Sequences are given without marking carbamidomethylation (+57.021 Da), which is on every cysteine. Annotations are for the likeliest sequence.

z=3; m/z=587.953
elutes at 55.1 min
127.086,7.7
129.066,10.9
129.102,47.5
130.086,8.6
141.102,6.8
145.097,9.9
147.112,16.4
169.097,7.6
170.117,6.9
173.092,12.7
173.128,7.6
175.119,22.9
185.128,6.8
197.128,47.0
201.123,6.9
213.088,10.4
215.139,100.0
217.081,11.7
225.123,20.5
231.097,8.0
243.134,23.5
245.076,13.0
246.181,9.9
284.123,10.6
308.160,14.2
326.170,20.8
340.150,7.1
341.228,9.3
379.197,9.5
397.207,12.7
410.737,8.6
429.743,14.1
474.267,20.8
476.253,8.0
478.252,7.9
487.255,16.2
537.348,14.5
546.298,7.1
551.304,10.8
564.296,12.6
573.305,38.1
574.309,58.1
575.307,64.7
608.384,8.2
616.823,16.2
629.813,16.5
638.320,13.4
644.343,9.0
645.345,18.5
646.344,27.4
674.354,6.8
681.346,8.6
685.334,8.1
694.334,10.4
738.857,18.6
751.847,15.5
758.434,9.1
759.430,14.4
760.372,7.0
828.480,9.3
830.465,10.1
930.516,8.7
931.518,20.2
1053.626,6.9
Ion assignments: nothing assigned
Proposed peptide: no peptide assigned
Measured neutral mass: 1760.837 Da

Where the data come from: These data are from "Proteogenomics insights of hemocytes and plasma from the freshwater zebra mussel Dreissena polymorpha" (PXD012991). The sample under study is from Dreissena polymorpha. Protease for the digest: trypsin. Recorded on Q Exactive.